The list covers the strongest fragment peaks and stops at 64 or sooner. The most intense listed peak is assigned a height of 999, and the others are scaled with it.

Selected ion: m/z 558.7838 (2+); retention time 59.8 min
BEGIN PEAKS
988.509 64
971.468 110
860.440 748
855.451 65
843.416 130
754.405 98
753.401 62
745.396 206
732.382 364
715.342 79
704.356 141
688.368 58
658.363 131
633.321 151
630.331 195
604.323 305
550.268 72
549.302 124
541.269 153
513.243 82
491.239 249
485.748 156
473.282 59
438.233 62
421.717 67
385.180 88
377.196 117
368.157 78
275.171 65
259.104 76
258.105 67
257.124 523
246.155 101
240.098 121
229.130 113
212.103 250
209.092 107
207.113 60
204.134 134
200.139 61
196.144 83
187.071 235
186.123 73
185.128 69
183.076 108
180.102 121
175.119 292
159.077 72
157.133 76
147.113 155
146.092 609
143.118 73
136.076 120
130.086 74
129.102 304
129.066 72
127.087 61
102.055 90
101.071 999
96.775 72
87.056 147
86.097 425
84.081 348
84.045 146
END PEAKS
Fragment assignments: 175.119 [y1 +R], 246.155 [y2 +A], 377.196 [y3 +M], 491.239 [y4 +N], 604.323 [y5 +L], 732.382 [y6 +Q], 860.440 [y7 +Q], 129.066 [b1 +(+57.02)-A], 257.124 [b2 +Q], 385.180 [b3 +Q], 513.243 [b4 +Q], 843.416 [y7-NH3], 971.468 [y8-NH3], 240.098 [b2-NH3], 368.157 [b3-NH3], 101.071 [a1], 229.130 [a2], 550.268 [prec-NH3++], 84.045 [immonium Q-NH3], 86.097 [immonium L/I], 87.056 [immonium N]
Candidates, best first:
#1 (+57.02)-AQQQLNMAR	0.85
#2 something unlisted	0.15
PTMs: carbamidomethylation on the N-terminus | Molecular formula: C44H77N17O15S | Error: +2.2 ppm | Neutral mass: 1115.553 Da | Order not fixed by the main ion series: none

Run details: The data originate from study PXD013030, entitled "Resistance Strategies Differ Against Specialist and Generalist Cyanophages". Conditions of this sample: organism: Synechococcus; treatment: cyanophage infection. Enzyme used for proteolysis: trypsin. These are HCD spectra acquired on Q Exactive.